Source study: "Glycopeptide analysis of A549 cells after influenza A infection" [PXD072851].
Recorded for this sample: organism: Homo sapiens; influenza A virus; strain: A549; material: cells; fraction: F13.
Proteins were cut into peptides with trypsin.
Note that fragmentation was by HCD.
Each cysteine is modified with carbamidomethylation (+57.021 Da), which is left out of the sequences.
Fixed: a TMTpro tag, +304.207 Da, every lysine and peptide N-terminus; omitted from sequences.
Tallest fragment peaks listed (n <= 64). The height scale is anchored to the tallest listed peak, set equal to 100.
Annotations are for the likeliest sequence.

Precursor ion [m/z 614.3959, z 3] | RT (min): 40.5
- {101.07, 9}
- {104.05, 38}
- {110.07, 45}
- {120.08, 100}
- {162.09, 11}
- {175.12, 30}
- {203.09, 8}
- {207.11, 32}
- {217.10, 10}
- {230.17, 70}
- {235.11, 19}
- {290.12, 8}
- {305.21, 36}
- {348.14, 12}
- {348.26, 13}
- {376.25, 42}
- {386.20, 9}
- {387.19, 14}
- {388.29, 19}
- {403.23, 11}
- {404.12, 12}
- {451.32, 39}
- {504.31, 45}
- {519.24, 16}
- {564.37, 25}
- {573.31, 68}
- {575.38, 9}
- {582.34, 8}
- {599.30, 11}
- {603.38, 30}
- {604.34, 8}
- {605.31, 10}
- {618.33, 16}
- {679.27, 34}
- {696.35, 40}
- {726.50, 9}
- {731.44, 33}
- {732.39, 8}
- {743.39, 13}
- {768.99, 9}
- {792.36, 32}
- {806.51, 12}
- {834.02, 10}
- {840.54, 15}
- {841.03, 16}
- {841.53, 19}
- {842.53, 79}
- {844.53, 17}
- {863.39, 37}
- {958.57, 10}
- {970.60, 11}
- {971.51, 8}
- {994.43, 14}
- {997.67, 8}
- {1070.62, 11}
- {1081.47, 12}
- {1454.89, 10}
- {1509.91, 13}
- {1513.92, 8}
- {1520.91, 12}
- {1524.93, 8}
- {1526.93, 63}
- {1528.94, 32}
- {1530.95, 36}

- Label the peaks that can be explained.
  b2 504.31
b1 376.25
y1 451.32
intact tag 305.21
b4 731.44
b3 603.38
b5 844.53
a1 348.26
b6 958.57
imm. Q 101.07
a3 575.38
y3 997.67

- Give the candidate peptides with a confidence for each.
  AQVQLNKK
Posterior probability: 99%